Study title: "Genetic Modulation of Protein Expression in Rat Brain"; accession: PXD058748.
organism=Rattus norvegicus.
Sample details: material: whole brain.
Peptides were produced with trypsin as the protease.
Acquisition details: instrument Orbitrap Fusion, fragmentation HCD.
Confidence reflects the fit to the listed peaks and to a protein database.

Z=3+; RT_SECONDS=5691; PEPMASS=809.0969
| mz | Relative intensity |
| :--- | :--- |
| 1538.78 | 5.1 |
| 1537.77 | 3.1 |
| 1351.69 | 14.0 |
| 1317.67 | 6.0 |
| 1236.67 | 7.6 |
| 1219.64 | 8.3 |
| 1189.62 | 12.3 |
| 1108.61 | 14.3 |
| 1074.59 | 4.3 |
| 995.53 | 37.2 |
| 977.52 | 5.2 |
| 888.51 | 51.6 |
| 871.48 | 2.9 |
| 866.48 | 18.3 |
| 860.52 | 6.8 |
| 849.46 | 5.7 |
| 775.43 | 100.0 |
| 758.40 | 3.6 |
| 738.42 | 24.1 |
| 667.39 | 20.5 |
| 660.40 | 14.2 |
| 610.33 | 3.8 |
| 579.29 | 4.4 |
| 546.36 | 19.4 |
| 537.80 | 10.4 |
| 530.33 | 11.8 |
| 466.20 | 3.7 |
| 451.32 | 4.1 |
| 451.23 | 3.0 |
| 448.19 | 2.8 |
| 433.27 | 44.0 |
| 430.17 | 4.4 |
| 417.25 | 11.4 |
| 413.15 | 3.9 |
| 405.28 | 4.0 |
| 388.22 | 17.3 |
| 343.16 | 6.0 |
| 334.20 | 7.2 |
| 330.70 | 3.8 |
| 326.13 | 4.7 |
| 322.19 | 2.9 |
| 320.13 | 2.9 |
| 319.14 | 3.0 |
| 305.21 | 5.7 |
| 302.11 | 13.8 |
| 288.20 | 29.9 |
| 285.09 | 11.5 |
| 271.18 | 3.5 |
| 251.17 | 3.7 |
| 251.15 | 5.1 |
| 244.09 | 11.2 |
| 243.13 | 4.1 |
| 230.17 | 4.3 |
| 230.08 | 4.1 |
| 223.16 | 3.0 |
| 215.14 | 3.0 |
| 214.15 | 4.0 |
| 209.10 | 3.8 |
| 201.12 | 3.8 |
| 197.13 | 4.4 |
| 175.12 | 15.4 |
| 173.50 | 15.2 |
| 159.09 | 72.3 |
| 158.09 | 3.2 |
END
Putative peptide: (tmtpro)-QLNDLWDQIEQAHLELR [0.99]
Mass error: -1.4 ppm
Taxon: Rattus norvegicus
Neutral mass: 2424.269 Da
What each peak is: 175.12 (y1), 288.20 (y2), 417.25 (y3), 530.33 (y4), 667.39 (y5), 334.20 (y5(2+)), 738.42 (y6), 866.48 (y7), 995.53 (y8), 1108.61 (y9), 1236.67 (y10), 1351.69 (y11), 1537.77 (y12), 433.27 (b1), 546.36 (b2), 660.40 (b3), 775.43 (b4), 888.51 (b5), 1074.59 (b6), 1189.62 (b7), 1317.67 (b8), 158.09 (y1-NH3), 271.18 (y2-NH3), 849.46 (y7-NH3), 977.52 (y8-H2O), 1219.64 (y10-NH3), 610.33 (y10-NH3(2+)), 758.40 (b4-NH3), 871.48 (b5-NH3), 405.28 (a1), 860.52 (a5), 209.10 (int. AH), 215.14 (int. IE-CO), 223.16 (int. HL-CO), 230.08 (int. ND), 243.13 (int. IE), 244.09 (int. DQ), 251.15 (int. HL), 302.11 (int. WD), 322.19 (int. AHL), 343.16 (int. LND), 430.17 (int. WDQ), 451.23 (int. AHLE), 466.20 (int. EQAH), 159.09 (imm. W), 305.21 (intact tag), 1538.78 (y12 iso1)